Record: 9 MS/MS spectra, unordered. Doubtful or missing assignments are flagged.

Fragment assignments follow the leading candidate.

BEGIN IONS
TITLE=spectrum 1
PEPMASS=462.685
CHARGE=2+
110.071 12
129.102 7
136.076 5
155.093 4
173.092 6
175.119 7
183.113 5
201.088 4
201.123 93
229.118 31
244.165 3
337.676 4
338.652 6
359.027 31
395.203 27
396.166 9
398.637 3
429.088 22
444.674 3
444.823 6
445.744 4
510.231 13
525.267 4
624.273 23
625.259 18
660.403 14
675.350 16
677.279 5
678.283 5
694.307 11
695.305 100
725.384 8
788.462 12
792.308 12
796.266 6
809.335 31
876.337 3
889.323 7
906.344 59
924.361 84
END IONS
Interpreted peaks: 244.17 y2 | 510.23 y4 | 694.31 y6 | 809.34 y7 | 129.10 y1-H2O | 677.28 y6-NH3 | 338.65 y6-H2O^2 | 792.31 y7-NH3 | 396.17 y7-H2O^2 | 924.36 precursor
Ranked matches:
1. DDSPDLPK and a calcium ion in place of two protons (+37.947 Da), position not fixed by the fragments, probability 40%
2. another sequence or form, probability 60%

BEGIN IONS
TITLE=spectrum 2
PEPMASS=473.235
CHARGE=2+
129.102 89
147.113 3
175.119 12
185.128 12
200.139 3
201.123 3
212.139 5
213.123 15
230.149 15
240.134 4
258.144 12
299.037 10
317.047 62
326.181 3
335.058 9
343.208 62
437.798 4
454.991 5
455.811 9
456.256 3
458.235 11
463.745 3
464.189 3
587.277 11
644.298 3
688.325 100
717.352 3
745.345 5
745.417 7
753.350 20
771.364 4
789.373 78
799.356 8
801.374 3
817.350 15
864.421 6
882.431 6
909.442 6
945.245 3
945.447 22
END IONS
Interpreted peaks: 175.12 y1 | 343.21 y3 | 458.24 y4 | 587.28 y5 | 688.33 y6 | 789.37 y7 | 258.14 b2 | 326.18 y3-NH3 | 240.13 b2-H2O | 129.10 a1 | 230.15 a2
Ranked matches:
1. [Carbamidomethyl]-VTTEDPAR, probability 85%
2. another sequence or form, probability 15%
Source protein: Pyruvate carboxylase, mitochondrial (PC, P11498)
Residues: 378-385
Stretches of unproven order: P6-A7

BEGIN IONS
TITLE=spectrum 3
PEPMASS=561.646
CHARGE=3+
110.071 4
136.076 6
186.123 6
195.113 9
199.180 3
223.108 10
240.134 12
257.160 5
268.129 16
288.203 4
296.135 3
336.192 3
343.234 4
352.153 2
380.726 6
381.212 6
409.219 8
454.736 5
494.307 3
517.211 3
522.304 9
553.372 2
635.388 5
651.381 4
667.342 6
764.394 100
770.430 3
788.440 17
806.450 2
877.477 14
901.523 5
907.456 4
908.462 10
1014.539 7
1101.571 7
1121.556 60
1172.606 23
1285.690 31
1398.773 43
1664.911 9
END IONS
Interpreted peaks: 288.20 y2 | 667.34 y5 | 764.39 y6 | 877.48 y7 | 1014.54 y8 | 1101.57 y9 | 1172.61 y10 | 1285.69 y11 | 1398.77 y12 | 806.45 b7 | 268.13 b2-NH3 | 381.21 b3-NH3 | 651.38 b6-H2O | 788.44 b7-H2O | 901.52 b8-H2O | 257.16 a2 | 296.14 int ASH | 409.22 int IASH | 110.07 immonium H | 136.08 immonium Y
Ranked matches:
1. [Carbamidomethyl]-QVLIASHLPSYELR, probability 35%
2. another sequence or form, probability 65%

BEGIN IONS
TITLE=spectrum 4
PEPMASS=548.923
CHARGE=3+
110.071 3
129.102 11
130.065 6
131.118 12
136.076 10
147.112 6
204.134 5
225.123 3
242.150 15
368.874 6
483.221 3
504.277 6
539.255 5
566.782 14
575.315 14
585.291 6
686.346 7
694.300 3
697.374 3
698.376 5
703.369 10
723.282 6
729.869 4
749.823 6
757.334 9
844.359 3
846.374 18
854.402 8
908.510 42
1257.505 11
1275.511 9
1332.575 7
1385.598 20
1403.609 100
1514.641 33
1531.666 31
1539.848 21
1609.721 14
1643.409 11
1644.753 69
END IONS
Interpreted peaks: 147.11 y1 | 1332.58 y12 | 1403.61 y13 | 1531.67 y14 | 242.15 b2 | 1257.51 b12 | 749.82 b14^2 | 129.10 y1-H2O | 1385.60 y13-H2O | 1514.64 y14-NH3 | 757.33 y14-H2O^2 | 225.12 b2-NH3 | 1644.75 precursor | 136.08 immonium Y
Ranked matches:
1. LQAAYAGDKADDIQK, carrying a calcium ion in place of two protons (+37.947 Da) at an undetermined site, probability 40%
2. another sequence or form, probability 60%

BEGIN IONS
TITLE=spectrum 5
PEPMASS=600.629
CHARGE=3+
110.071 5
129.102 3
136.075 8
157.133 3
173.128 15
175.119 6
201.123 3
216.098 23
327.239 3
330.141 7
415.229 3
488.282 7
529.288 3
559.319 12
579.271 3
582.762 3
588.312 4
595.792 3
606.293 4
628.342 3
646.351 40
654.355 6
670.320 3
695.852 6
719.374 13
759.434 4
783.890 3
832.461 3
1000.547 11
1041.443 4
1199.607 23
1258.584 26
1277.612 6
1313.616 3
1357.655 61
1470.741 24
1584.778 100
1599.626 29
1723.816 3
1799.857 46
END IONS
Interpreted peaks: 175.12 y1 | 488.28 y4 | 559.32 y5 | 646.35 y6 | 759.43 y7 | 579.27 y11^2 | 1258.58 y12 | 1357.66 y13 | 1470.74 y14 | 1584.78 y15 | 216.10 b2 | 330.14 b3 | 1041.44 b10 | 628.34 y6-H2O | 670.32 y13-H2O^2 | 783.89 y15-H2O^2 | 173.13 int VT-CO | 201.12 int VT
Ranked matches:
1. SQNIVTDSSSLSAEAIR, carrying a sodium ion in place of a proton (+21.982 Da) at an undetermined site, probability 90%
Source protein: Spectrin beta chain, non-erythrocytic 1 (SPTBN1, Q01082)
Residues: 1548-1564

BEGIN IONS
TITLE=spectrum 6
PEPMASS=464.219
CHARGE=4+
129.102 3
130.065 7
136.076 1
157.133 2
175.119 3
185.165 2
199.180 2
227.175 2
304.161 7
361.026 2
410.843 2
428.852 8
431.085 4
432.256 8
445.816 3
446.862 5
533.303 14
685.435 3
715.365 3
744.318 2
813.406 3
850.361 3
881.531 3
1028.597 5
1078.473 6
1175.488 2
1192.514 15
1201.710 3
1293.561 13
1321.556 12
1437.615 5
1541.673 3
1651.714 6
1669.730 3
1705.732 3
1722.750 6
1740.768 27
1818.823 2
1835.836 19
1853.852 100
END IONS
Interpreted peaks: 175.12 y1 | 304.16 y2 | 432.26 y3 | 533.30 y4 | 1541.67 y12 | 1669.73 y13 | 1740.77 y14 | 850.36 b7 | 1078.47 b9 | 1192.51 b10 | 1321.56 b11 | 1651.71 y13-H2O | 1722.75 y14-H2O | 1175.49 b10-NH3 | 157.13 a2 | 1293.56 a11 | 1853.85 precursor
Ranked matches:
1. IAQLEEQLDNETKER and a calcium ion in place of two protons (+37.947 Da), position not fixed by the fragments, probability 90%
Source protein: Myosin-9 (MYH9, P35579)
Residues: 1816-1830

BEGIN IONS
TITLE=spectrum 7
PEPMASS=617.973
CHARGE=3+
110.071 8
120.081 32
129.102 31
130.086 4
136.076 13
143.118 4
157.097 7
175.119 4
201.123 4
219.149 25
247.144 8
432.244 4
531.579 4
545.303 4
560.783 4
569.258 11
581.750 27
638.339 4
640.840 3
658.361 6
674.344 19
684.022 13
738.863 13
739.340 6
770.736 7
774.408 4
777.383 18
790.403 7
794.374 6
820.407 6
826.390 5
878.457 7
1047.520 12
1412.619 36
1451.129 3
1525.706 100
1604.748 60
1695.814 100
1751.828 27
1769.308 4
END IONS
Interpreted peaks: 175.12 y1 | 545.30 y5 | 674.34 y6 | 1412.62 y13 | 1525.71 y14 | 1695.81 y16 | 157.10 b2 | 129.10 a2 | 201.12 int IS
Ranked matches:
1. GVGIISEGNETVEDIAAR plus a sodium ion in place of a proton (+21.982 Da), site not determined, probability 40%
2. another sequence or form, probability 60%

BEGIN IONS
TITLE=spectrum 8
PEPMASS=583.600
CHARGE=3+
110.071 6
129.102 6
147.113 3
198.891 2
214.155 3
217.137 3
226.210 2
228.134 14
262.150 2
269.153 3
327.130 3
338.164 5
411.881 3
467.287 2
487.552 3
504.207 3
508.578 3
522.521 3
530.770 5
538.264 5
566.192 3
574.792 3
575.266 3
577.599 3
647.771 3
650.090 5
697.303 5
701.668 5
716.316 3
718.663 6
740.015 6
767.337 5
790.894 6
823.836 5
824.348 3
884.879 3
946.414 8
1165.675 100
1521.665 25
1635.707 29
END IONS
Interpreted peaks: no assignments
Ranked matches: unassigned

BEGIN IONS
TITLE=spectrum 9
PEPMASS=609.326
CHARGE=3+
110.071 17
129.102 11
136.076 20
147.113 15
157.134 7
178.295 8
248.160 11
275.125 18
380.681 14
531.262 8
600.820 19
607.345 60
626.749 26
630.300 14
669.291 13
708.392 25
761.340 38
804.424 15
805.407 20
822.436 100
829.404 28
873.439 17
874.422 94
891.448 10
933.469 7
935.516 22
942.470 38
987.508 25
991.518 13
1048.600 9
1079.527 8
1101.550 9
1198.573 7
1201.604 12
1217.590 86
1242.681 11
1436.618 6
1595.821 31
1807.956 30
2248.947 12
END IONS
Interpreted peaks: 147.11 y1 | 248.16 y2 | 607.35 y5 | 708.39 y6 | 822.44 y7 | 935.52 y8 | 1048.60 y9 | 891.45 b8 | 129.10 y1-H2O | 804.42 y7-H2O | 805.41 y7-NH3 | 630.30 b6-NH3 | 761.34 b7-NH3 | 380.68 b7-H2O^2 | 873.44 b8-H2O | 874.42 b8-NH3 | 987.51 b9-NH3 | 1101.55 b10-NH3 | 1201.60 b11-H2O | 110.07 immonium H | 136.08 immonium Y
Ranked matches:
1. QGPLH[Carbamidomethyl]GMLINTPYVTK, probability 35%
2. another sequence or form, probability 65%

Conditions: In terms of species, the sample is from Homo sapiens. The peptides come from proteins digested with trypsin. The instrument in this experiment was Orbitrap Fusion Lumos. The software merged each recognised isotope cluster into one peak at charge 1.